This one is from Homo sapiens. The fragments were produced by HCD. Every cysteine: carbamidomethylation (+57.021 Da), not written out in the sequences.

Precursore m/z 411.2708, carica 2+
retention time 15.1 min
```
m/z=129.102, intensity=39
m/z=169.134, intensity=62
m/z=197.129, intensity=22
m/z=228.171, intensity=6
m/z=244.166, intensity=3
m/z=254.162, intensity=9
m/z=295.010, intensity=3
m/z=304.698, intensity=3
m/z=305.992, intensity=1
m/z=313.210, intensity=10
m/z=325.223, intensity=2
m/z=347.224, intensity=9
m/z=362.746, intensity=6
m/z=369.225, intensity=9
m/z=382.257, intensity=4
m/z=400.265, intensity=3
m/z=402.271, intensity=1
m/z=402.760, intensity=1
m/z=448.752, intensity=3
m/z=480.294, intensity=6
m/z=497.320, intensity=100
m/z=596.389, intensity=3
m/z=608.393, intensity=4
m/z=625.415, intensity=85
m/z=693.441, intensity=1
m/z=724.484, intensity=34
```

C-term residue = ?
It is lysine (K).

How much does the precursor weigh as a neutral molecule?
820.527 Da, found by subtracting 1.00728 from the m/z and multiplying the difference by 2.

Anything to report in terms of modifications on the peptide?
No, none.

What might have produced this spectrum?
PVKPRPK
Reliability: very strong, 99%

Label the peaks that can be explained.
y4 at 497.320 | y5 at 625.415 | a2 at 169.134 | y1-H2O at 129.102 | y6 at 724.484 | b2 at 197.129 | y5++ at 313.210 | internal PR at 254.162 | y6++ at 362.746 | internal VK at 228.171 | y4-NH3 at 480.294 | y5-NH3 at 608.393 | y3-H2O at 382.257 | y5-NH3++ at 304.698 | y2 at 244.166 | y3 at 400.265 | b3 at 325.223 | precursor-NH3++ at 402.760

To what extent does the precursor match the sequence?
Theoretical m/z 411.2714; mass error -1.5 ppm.

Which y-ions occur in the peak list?
y2, y3, y4, y5 and y6.

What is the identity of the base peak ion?
The signal at m/z 497.320 is annotated y4: the last 4 residues (PRPK), charge 1+.

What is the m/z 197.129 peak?
The peak at m/z 197.129 comes from b2, that is, the first 2 residues (PV), charge 1+.